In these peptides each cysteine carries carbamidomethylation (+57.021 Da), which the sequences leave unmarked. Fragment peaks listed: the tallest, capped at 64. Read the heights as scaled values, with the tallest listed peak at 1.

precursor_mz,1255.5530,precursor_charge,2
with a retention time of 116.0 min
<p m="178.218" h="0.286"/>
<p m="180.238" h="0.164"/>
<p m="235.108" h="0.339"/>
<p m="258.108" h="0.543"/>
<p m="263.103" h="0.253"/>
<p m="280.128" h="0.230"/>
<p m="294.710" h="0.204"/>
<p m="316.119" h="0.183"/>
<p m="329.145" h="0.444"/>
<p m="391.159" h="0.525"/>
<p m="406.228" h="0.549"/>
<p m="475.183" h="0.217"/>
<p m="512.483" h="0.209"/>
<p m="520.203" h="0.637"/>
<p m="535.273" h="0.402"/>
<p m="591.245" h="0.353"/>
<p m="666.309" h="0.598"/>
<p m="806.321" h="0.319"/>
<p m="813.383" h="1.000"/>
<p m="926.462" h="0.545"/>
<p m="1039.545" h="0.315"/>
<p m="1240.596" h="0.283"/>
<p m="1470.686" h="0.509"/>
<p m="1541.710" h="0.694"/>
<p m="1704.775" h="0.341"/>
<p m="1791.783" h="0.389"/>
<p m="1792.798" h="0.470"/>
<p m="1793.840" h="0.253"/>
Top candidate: DFQEAQSYADDNSLLFMETSAK
P(correct): 99%
Mods: none | Elemental formula: C108H160N26O41S | Error: -1.6 ppm | Intensity explained: 82% | Bond coverage: 14 of 21 | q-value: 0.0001 | Protein match: Ras-related protein Rab-5A (RAB5A, P20339) | Residues: 144-165 | Species: Homo sapiens | Stretches of unproven order: D1-F2, D10-S13, T19-K22
Fragment annotation: [(406.228, "y(4)"), (535.273, "y(5) +E"), (666.309, "y(6) +M"), (813.383, "y(7) +F"), (926.462, "y(8) +L"), (1039.545, "y(9) +L"), (1470.686, "y(13)"), (1541.710, "y(14) +A"), (1704.775, "y(15) +Y"), (1791.783, "y(16) +S"), (263.103, "b(2) +DF"), (391.159, "b(3) +Q"), (520.203, "b(4) +E"), (591.245, "b(5) +A"), (806.321, "b(7) +QS"), (235.108, "a(2)"), (258.108, "int(QE)"), (329.145, "int(QEA)"), (1792.798, "y(16) iso1")]

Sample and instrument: Sampled organism(s): Homo sapiens. Recorded for this sample: material: retinal pigment epithelium, organelle-enriched fraction; clinical group: early AMD (Minnesota Grading System stage 2). The proteins underwent trypsin digestion. Mass spectrometer used: Orbitrap Fusion Lumos.